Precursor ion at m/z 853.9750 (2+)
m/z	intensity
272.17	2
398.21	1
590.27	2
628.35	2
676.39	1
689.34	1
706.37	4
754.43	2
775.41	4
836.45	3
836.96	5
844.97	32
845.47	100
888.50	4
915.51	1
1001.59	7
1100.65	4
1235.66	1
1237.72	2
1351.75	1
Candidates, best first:
  QAGVNHVLIFELNPR	high
Formula: C77H123N23O21
Calculated monoisotopic mass: 1705.9264 Da
Share of listed intensity explained: 94%
Bond coverage: 9 of 14
Protein: Solute carrier family 53 member 1 (XPR1, Q9UBH6)
Position in protein: 294-308
Protein's organism: Homo sapiens
Observed mass: 1705.935 Da
Stretches of unproven order: Q1-A2, G3-V4, E11-N13, P14-R15
Peak labels:
- 272.17: y2
- 590.27: b6-NH3
- 628.35: y5
- 676.39: y11²⁺
- 689.34: b7-NH3
- 706.37: b7
- 754.43: y13²⁺
- 775.41: y6
- 844.97: parent-H2O²⁺
- 845.47: parent-NH3²⁺
- 888.50: y7
- 915.51: b9-NH3
- 1001.59: y8
- 1100.65: y9
- 1237.72: y10
- 1351.75: y11

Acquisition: Organism of origin: Homo sapiens. Protease for the digest: trypsin. These are HCD spectra.